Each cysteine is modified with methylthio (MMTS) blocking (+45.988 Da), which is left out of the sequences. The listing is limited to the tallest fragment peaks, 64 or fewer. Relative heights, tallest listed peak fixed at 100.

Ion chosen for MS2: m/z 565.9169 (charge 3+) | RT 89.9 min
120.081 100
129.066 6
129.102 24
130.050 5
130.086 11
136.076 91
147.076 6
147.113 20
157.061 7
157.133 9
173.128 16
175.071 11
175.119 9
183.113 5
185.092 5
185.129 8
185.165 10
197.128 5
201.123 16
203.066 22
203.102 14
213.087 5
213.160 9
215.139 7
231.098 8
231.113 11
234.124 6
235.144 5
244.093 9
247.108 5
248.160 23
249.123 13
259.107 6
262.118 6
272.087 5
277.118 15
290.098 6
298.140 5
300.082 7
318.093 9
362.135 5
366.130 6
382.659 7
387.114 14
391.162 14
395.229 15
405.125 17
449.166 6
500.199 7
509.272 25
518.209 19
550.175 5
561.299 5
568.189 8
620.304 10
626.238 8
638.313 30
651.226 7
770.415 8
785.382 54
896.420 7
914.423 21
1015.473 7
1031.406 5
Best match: ISDSDYTEFENFTK
Certainty: 99%
Precursor mass error: -1.3 ppm; Explained intensity: 80%; Cleavages seen: 10 of 13; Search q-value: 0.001; Protein match: Large ribosomal subunit protein uL4 C-terminal domain-containing protein (AXG93_2779s1090, A0A176W4M1); Protein's organism: Marchantia polymorpha; Specificity: one end was not made by the enzyme
Peak assignments:
mz,ion
147.113,y(1)
248.160,y(2)
395.229,y(3)
509.272,y(4)
638.313,y(5)
785.382,y(6)
914.423,y(7)
1015.473,y(8)
201.123,b(2)
518.209,b(5)
129.102,y(1)-H2O
130.086,y(1)-NH3
620.304,y(5)-H2O
896.420,y(7)-H2O
183.113,b(2)-H2O
298.140,b(3)-H2O
500.199,b(5)-H2O
173.128,a(2)
175.071,internal SD-CO
203.066,internal SD
203.102,internal TE-CO
213.087,internal TE-H2O
231.098,internal TE
231.113,internal FT-H2O
234.124,internal NF-CO
244.093,internal EN
249.123,internal FT
259.107,internal EF-H2O
262.118,internal NF
272.087,internal SDS-H2O
277.118,internal EF
290.098,internal SDS
300.082,internal DSD-H2O
318.093,internal DSD
366.130,internal SDY
391.162,internal FEN
405.125,internal SDSD
120.081,imm(F)
136.076,imm(Y)

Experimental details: The sample was taken from Marchantia polymorpha. The peptides result from digestion with trypsin. Mass spectrometer: Orbitrap Exploris 480. Fragmentation method: HCD.